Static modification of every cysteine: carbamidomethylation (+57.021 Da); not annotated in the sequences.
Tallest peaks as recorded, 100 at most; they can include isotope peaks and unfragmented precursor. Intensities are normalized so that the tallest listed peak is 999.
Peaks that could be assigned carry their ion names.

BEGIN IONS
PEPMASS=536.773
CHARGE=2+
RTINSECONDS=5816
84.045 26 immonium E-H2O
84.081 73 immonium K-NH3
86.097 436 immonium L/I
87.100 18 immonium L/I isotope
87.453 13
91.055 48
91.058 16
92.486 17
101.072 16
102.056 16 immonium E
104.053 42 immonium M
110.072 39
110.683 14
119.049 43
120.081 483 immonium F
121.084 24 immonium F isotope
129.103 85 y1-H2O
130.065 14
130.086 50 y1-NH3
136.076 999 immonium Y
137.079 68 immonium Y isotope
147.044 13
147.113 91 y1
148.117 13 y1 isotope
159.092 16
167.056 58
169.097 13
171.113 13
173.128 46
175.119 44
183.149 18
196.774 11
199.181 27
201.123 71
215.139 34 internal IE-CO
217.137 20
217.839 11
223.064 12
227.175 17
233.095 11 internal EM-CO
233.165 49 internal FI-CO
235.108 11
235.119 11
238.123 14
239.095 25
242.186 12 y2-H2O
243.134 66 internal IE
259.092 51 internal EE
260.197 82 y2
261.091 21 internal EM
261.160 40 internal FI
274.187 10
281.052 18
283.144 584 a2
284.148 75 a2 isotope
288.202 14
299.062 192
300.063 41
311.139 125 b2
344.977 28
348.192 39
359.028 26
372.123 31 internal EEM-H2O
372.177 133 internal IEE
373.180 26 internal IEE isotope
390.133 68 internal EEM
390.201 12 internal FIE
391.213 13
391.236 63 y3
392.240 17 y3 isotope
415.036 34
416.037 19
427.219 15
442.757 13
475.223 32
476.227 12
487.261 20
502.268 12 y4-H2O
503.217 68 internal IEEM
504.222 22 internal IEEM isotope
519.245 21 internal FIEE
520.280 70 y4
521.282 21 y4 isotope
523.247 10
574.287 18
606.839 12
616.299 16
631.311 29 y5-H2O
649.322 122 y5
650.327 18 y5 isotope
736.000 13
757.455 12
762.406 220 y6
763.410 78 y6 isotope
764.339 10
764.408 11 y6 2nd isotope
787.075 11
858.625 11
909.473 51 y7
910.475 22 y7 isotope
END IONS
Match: YFIEEMIK
Assignment confidence: confident, 99%
Mods: none
Chemical formula: C51H77N9O14S
Calculated mass: 1071.5311 Da
Share of listed intensity explained: 78%
Bonds covered: 7 of 7
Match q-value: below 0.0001
Protein: UDP-glucose 4-epimerase (zbtb8a, A0A8C4DCH4)
Taxon: Dicentrarchus labrax
Order taken from the database: none

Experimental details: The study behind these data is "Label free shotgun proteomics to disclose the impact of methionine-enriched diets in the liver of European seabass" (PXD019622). The sample analysed here came from Dicentrarchus labrax. Experimental condition: material: liver; time: 85 days of feeding. The proteins had been digested by trypsin. Instrument = Q Exactive.